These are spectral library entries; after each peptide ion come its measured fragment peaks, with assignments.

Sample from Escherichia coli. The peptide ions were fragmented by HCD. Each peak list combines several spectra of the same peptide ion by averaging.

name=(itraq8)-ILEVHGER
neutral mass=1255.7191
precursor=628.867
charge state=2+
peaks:
101.071:8, 102.055:5 = Imm-E, 110.072:68 = Imm-H, 129.102:6,
136.076:5, 139.087:23, 141.093:14, 141.103:22,
143.101:27, 143.110:10, 145.100:47, 145.110:9,
147.108:34, 149.117:18, 157.097:21, 158.081:17,
158.093:10 = y1-NH3+, 159.104:17, 160.088:21, 161.111:16,
162.095:18, 163.098:61, 163.111:28, 165.118:30,
166.102:100, 175.120:64 = y1+, 177.117:5, 188.111:4,
195.088:5, 201.184:100, 203.184:22, 205.191:30,
219.193:59, 221.195:14, 223.202:17, 231.118:6,
235.120:6, 259.094:7, 304.227:10, 305.210:38 = intact tag,
323.221:30, 361.185:9 = y3+, 376.247:8, 390.299:11 = a1+,
418.295:47 = b1+, 440.278:4, 451.316:24, 481.215:9 = y4-NH3+,
498.242:11 = y4+, 531.378:10 = b2+, 597.313:21 = y5+, 620.362:8 = p-NH3++,
660.424:17 = b3+, 726.353:14 = y6+, 759.492:9 = b4+, 789.438:4,
839.439:51 = y7+, 849.427:15, 952.524:72, 1038.543:14,
1096.612:7, 1098.605:5, 1114.620:18, 1116.629:16
END
Estimated probability: 99%